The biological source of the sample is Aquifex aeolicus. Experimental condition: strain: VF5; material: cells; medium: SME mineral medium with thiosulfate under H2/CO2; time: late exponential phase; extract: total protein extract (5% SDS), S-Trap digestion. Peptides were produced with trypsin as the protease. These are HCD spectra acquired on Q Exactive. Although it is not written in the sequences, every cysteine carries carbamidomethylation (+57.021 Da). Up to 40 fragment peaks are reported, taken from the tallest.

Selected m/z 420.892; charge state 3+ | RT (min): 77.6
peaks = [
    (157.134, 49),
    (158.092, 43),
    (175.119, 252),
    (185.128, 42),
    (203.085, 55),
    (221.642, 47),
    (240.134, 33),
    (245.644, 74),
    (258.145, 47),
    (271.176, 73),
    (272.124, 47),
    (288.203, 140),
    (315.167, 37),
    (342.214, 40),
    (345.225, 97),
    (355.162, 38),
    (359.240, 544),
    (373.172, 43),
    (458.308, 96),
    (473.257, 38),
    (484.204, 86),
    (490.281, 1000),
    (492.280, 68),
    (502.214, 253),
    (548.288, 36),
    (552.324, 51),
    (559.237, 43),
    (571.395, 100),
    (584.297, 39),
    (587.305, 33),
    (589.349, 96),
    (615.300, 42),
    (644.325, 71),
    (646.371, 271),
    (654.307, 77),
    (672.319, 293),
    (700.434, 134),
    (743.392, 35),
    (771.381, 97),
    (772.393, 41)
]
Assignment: KEDEIGVMALR - 99%
Mods: none
Chemical formula: C53H93N15O18S
Calculated monoisotopic mass: 1259.6544 Da
Matched intensity: 79%
Bond coverage: 9 of 10
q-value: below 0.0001
From protein: 4-hydroxy-tetrahydrodipicolinate reductase (dapB, O67061)
Species: Aquifex aeolicus
Order not shown by the fragments: K1-E2
Annotated peaks: internal AL-28 = 157.134 | y1-17 = 158.092 | y1 = 175.119 | internal AL = 185.128 | internal MA = 203.085 | b2-18 = 240.134 | y4^2+ = 245.644 | b2 = 258.145 | y2-17 = 271.176 | y2 = 288.203 | y3-17 = 342.214 | b3-18 = 355.162 | y3 = 359.240 | b3 = 373.172 | y4-17 = 473.257 | b4-18 = 484.204 | y4 = 490.281 | b4 = 502.214 | a5 = 587.305 | y5 = 589.349 | b5 = 615.300 | a6 = 644.325 | y6 = 646.371 | b6-18 = 654.307 | b6 = 672.319
Likely interfering peptide: AAELLGIR (2+, m/z 421.76): b3 = 272.124 | y3 = 345.225 | y4 = 458.308 | y5 = 571.395 | y6 = 700.434